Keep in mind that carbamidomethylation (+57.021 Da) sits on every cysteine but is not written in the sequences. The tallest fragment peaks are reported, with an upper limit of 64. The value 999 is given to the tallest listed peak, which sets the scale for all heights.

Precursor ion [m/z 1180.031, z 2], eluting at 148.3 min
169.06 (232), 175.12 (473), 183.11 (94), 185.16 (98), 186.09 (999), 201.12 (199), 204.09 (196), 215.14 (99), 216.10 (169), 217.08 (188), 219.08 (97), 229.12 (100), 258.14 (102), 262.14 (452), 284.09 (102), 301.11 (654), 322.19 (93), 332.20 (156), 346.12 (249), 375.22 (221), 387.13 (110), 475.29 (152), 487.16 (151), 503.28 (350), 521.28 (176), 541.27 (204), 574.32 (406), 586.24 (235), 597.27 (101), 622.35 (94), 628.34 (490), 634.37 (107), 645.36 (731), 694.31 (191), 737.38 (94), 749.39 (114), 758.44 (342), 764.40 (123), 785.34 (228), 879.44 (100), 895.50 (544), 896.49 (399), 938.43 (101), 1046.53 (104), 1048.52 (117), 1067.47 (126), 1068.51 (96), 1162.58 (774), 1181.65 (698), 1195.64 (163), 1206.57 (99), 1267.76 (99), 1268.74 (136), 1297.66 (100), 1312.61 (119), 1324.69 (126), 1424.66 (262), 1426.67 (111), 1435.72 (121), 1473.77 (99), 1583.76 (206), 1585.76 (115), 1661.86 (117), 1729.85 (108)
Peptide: NADMSEEMQEDAIHIAAGAIDK
Probability correct: 0.90
Modifications: none; Chemical formula: C96H155N27O38S2; Share of listed intensity explained: 41%; Bonds covered: 9 of 21; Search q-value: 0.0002; Source protein: Dynein light chain (DLC, Q94758)
Ions assigned:
ion	m/z
b2	186.09
y7	645.36
b3	301.11
y9	895.50
y7-NH3	628.34
y2	262.14
y6	574.32
y5	503.28
y8	758.44
internal-SEE	346.12
b2-NH3	169.06
y3	375.22
b3-NH3	284.09
internal-AIH	322.19

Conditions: The sample was obtained from Schistosoma mansoni. Sample details: material: male posterior third (back end); time: adult, 45 days after mouse infection; sex: male. Protein digestion was performed with trypsin.